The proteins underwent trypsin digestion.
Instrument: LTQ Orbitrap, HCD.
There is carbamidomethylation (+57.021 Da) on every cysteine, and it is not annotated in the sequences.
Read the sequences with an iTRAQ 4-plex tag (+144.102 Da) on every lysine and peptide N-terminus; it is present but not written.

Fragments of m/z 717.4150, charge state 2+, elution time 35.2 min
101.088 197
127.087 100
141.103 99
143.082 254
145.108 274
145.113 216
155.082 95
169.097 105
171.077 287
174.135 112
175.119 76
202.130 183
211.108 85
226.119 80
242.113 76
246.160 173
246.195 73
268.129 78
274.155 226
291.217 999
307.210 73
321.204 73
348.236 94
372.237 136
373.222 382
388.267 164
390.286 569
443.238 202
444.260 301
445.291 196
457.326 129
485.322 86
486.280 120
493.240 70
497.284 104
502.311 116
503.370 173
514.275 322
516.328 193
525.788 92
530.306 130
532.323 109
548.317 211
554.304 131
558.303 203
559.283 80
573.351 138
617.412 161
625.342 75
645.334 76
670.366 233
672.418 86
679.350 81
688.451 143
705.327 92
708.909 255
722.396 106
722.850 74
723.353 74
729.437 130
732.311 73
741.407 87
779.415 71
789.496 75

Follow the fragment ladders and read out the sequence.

The neutral mass calculated from the precursor m/z 717.4150 and charge 2+ is 1432.815 Da.

y ions read from the C-terminal end; the starting point is water plus a proton (19.018):
y1 291.217: +272.199 = K(+144.10)
y2 390.286: +99.069 = V
y3 503.370: +113.084 = L/I
y4 617.412: +114.042 = N
y5 688.451: +71.039 = A
y6 789.496: +101.045 = T
From the last y ion to the whole peptide (MH+): 644.33 = an unassigned stretch

Reading the b ions from the N-terminus, with a proton (1.007) as the start:
b1 274.155: +273.148 = E with the terminal +144.10
b2 373.222: +99.067 = V
b3 444.260: +71.038 = A
b4 558.303: +114.043 = N
b5 645.334: +87.031 = S

The peptide assignment is EVANSTANLVK, for which the calculated mass is 1432.813 Da. Caveat: nothing in these steps tells L from I.

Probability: 99%
Fragment annotation:
ion	m/z
y(1)	291.217
y(2)	390.286
y(3)	503.370
y(4)	617.412
y(5)	688.451
y(6)	789.496
b(1)	274.155
b(2)	373.222
b(3)	444.260
b(4)	558.303
b(5)	645.334
a(1)	246.160
a(4)	530.306
parent-NH3²⁺	708.909